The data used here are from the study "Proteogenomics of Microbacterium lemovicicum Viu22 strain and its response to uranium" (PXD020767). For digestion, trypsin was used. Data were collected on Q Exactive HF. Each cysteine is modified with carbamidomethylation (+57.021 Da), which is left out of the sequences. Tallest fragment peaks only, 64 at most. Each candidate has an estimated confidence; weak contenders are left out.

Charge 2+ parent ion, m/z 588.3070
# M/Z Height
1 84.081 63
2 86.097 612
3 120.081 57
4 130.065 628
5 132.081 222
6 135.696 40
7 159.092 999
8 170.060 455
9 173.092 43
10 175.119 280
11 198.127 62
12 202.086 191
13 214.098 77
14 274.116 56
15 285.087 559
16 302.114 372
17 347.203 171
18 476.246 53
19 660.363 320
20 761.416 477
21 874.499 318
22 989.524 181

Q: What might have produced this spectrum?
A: WDLTALETAR
Conf.: almost certain, 99%

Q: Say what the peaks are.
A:
159.092 imm. W
86.097 imm. L/I
761.416 y7
302.114 b2
660.363 y6
874.499 y8
175.119 y1
989.524 y9
347.203 y3
274.116 a2
476.246 y4
173.092 int(TA)

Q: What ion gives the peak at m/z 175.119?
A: At m/z 175.119 the ion is y1, which denotes the last residue (R), charge 1+.

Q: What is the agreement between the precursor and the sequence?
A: The theoretical value, m/z 588.3064, yields a relative error of +1.0 ppm.